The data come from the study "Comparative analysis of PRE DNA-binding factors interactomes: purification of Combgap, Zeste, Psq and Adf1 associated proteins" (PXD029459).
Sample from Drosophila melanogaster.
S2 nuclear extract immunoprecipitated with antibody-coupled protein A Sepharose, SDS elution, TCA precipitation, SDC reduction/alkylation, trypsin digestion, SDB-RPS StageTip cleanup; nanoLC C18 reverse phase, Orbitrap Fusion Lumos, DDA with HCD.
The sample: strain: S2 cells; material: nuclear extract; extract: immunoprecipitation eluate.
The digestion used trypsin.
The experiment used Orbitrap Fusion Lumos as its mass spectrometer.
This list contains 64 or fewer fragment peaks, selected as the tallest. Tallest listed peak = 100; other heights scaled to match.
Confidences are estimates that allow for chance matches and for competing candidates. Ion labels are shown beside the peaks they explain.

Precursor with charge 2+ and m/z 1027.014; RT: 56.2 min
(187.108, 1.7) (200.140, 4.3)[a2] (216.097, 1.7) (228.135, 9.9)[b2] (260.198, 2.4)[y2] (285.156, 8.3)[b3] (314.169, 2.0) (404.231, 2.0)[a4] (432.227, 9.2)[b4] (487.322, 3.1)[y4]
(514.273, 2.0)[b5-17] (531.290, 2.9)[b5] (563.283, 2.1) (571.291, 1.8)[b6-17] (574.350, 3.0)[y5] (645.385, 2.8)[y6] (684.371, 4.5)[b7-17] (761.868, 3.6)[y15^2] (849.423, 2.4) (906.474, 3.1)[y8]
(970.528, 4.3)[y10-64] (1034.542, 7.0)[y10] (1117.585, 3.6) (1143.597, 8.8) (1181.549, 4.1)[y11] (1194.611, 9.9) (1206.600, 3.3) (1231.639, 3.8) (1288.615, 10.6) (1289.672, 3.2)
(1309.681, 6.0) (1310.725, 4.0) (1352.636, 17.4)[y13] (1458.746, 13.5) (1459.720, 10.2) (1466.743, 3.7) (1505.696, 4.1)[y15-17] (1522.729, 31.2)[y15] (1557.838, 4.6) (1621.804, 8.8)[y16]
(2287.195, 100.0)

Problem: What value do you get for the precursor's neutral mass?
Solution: 2052.013 Da, obtained as 2 × (m/z − 1.00728).

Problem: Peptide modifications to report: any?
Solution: Yes, namely oxidation on M10 and oxidation on M14.

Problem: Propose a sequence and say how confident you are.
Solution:
- NIGFVGLGNM(+15.99)GANM(+15.99)ASNLIK (99%)

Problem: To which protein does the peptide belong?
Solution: 3-hydroxyisobutyrate dehydrogenase, mitochondrial (Hibadh, Q9V8M5), residues 30 to 49 (shared; other genes: 1).

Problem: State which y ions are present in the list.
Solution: y2, y4, y5, y6, y8, y10, y11, y13, y15 and y16.

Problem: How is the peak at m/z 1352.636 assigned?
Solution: Peak at m/z 1352.636, assigned y13: the last 13 residues (GNMGANMASNLIK), charge 1+.